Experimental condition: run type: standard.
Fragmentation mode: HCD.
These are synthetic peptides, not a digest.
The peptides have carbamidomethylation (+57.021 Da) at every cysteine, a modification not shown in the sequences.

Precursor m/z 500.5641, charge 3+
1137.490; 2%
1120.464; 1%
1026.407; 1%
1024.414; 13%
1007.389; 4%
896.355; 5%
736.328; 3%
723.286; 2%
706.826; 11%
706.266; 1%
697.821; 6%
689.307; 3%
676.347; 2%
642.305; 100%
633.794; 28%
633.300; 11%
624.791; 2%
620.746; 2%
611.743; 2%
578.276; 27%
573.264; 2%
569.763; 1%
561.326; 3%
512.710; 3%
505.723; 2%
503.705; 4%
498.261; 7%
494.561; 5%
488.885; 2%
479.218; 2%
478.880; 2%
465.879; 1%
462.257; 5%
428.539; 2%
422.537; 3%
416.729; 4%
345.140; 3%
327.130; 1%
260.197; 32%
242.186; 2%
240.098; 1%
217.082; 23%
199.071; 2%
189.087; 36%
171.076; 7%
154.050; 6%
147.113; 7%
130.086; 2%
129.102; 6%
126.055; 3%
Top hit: SEQCYRDVSDLK
Reliability: 99%
Formula: C61H98N18O24S; Matched intensity: 81%; Bond coverage: 10 of 11; Neutral mass: 1498.670 Da; Stretches of unproven order: S9-D10
Matched peaks:
147.113 y1
260.197 y2
462.257 y4
561.326 y5
676.347 y6
416.729 y7^2+
498.261 y8^2+
578.276 y9^2+
642.305 y10^2+
428.539 y10^3+
706.826 y11^2+
217.082 b2
345.140 b3
620.746 b10^2+
129.102 y1-H2O
130.086 y1-NH3
242.186 y2-H2O
569.763 y9-NH3^2+
633.300 y10-H2O^2+
633.794 y10-NH3^2+
697.821 y11-H2O^2+
199.071 b2-H2O
327.130 b3-H2O
611.743 b10-H2O^2+
189.087 a2
494.561 prec-H2O^3+